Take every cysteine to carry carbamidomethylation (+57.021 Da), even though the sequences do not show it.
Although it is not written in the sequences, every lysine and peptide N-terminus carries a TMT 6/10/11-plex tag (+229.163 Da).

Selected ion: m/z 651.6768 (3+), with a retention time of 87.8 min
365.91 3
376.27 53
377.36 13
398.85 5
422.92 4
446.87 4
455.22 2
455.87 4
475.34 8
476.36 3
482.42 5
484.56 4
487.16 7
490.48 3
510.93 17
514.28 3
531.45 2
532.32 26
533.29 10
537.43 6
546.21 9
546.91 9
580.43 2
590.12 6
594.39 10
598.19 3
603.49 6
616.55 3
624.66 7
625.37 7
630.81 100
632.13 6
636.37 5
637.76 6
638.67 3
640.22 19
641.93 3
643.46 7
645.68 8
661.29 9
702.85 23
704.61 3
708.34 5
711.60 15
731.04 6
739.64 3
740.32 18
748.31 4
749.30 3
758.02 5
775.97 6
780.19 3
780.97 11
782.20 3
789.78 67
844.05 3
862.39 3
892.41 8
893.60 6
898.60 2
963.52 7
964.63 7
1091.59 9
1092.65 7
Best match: WTM[Oxidation]EVAGANSEGVK
Confidence in the match: almost certain, 98%
Chemical formula: C79[13C]8H139N19[15N]2O27S; Mass error: +0.3 ppm; Share of listed intensity explained: 46%; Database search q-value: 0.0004; From protein: Tenascin (PAPYR_951, A0ABQ8UT77); Precursor neutral mass: 1952.009 Da; Order taken from the database: W1-V5, N9-S10
Fragment assignments:
365.91 3 n/a
376.27 53 y_1
377.36 13 y_1 M+1
398.85 5 n/a
422.92 4 n/a
446.87 4 n/a
455.22 2 n/a
455.87 4 n/a
475.34 8 y_2
476.36 3 y_2 M+1
482.42 5 n/a
484.56 4 n/a
487.16 7 n/a
490.48 3 n/a
510.93 17 b_7++
514.28 3 n/a
531.45 2 y_9++
532.32 26 y_3
533.29 10 y_3 M+1
537.43 6 n/a
546.21 9 b_8++
546.91 9 n/a
580.43 2 n/a
590.12 6 n/a
594.39 10 b_9-H2O++
598.19 3 n/a
603.49 6 n/a
616.55 3 n/a
624.66 7 n/a
625.37 7 n/a
630.81 100 n/a
632.13 6 n/a
636.37 5 n/a
637.76 6 n/a
638.67 3 n/a
640.22 19 n/a
641.93 3 n/a
643.46 7 n/a
645.68 8 n/a
661.29 9 y_4
702.85 23 n/a
704.61 3 n/a
708.34 5 n/a
711.60 15 b_11++
731.04 6 n/a
739.64 3 n/a
740.32 18 b_12++
748.31 4 n/a
749.30 3 n/a
758.02 5 n/a
775.97 6 n/a
780.19 3 n/a
780.97 11 n/a
782.20 3 n/a
789.78 67 b_13++
844.05 3 n/a
862.39 3 y_6
892.41 8 b_5
893.60 6 n/a
898.60 2 n/a
963.52 7 b_6
964.63 7 n/a
1091.59 9 b_8
1092.65 7 b_8 M+1

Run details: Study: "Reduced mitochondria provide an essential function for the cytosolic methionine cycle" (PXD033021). Sample origin: Paratrimastix pyriformis. Recorded for this sample: material: cells; tmt channels: differential centrifugation subcellular fractions (LOPIT). The protease used was trypsin. These are CID spectra acquired on Orbitrap Fusion. Fragment masses are of low resolution, good to about 0.5 m/z.